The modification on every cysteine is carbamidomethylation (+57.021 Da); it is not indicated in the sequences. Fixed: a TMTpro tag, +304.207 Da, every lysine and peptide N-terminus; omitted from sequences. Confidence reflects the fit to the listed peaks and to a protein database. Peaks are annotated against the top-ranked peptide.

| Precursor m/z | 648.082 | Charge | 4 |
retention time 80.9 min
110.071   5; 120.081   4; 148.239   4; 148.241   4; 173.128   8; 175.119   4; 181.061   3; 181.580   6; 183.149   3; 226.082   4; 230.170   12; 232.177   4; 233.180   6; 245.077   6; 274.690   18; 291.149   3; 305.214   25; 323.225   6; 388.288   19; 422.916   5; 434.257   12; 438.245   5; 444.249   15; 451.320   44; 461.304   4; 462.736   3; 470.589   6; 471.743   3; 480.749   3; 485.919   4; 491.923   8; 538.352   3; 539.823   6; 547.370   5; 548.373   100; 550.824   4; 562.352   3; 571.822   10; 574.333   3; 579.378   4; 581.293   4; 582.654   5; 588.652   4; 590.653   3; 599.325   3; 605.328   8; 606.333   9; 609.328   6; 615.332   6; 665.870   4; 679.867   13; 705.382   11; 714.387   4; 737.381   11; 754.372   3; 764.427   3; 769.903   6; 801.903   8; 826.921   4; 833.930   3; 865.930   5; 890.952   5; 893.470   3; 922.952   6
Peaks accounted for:
* 451.320 = y(1)
* 548.373 = y(2)
* 274.690 = y(2)^2+
* 434.257 = b(1)
* 581.293 = b(2)
* 571.822 = b(4)^2+
* 606.333 = b(5)-H3PO4^2+
* 679.867 = b(6)-H3PO4^2+
* 737.381 = b(7)-H3PO4^2+
* 801.903 = b(8)-H3PO4^2+
* 865.930 = b(9)-H3PO4^2+
* 922.952 = b(10)-H3PO4^2+
* 245.077 = internal DE
* 562.352 = internal EK
* 120.081 = immonium F
* 305.214 = whole tag
Proposed peptide: EM[+15.9949]EKS[+79.9663]FDEQNVPK [0.99]
PTMs: oxidation on M2 and phosphorylation on S5; Share of listed intensity explained: 52%; Backbone bonds with an ion: 5 of 12; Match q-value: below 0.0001; From protein: Supervillin (SVIL, O95425); Location: 703-715; Protein's organism: Homo sapiens; Measured neutral mass: 2588.299 Da; Residues whose order the peaks leave open: E3-K4, S5-V11

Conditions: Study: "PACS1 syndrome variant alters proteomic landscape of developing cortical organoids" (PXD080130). The sample analysed here came from Homo sapiens. Recorded for this sample: material: cortical organoids. The peptides result from digestion with trypsin. Mass spectrometer: Orbitrap Fusion Lumos. Fragmentation method: HCD.